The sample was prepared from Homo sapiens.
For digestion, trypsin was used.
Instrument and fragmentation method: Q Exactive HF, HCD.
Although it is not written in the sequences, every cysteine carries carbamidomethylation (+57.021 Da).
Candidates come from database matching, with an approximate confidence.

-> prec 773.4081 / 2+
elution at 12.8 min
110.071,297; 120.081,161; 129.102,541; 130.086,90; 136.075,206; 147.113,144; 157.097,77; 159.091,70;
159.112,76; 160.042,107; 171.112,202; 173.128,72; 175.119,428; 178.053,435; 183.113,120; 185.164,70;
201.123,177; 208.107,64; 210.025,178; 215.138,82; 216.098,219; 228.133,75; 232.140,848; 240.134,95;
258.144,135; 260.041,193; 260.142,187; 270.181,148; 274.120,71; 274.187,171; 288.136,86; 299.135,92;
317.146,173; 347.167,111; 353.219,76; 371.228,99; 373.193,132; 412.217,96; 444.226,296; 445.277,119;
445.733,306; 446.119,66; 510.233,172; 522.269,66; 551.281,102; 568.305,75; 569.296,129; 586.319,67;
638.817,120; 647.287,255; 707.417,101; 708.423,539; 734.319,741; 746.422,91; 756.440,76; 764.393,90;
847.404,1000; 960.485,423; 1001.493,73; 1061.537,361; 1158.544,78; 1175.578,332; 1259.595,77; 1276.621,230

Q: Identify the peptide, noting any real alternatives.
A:
1. LGVTNTIISHYDGR	99%

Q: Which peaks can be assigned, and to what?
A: 110.07 -> imm(H) | 129.10 -> internal GV-CO | 136.08 -> imm(Y) | 157.10 -> internal GV | 171.11 -> b2 | 173.13 -> internal VT-CO | 175.12 -> y1 | 183.11 -> internal VT-H2O | 201.12 -> internal VT | 215.14 -> internal TI | 216.10 -> internal TN | 232.14 -> y2 | 240.13 -> internal GVT-H2O | 258.14 -> internal GVT | 270.18 -> b3 | 299.14 -> internal TNT-H2O | 317.15 -> internal TNT | 347.17 -> y3 | 353.22 -> b4-H2O | 371.23 -> b4 | 510.23 -> y4 | 522.27 -> y9-H2O++ | 568.31 -> b6-H2O | 569.30 -> b6-NH3 | 586.32 -> b6 | 638.82 -> y11++ | 647.29 -> y5 | 734.32 -> y6 | 764.39 -> parent-H2O++ | 847.40 -> y7 | 960.49 -> y8 | 1061.54 -> y9 | 1158.54 -> y10-NH3 | 1175.58 -> y10 | 1259.60 -> y11-NH3 | 1276.62 -> y11

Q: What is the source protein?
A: 28S rRNA (cytosine(4447)-C(5))-methyltransferase (NOP2, P46087), residues 432 to 445.

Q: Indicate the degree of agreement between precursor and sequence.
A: The expected m/z is 773.4046, making the error +4.5 ppm.

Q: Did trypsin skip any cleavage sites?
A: Zero.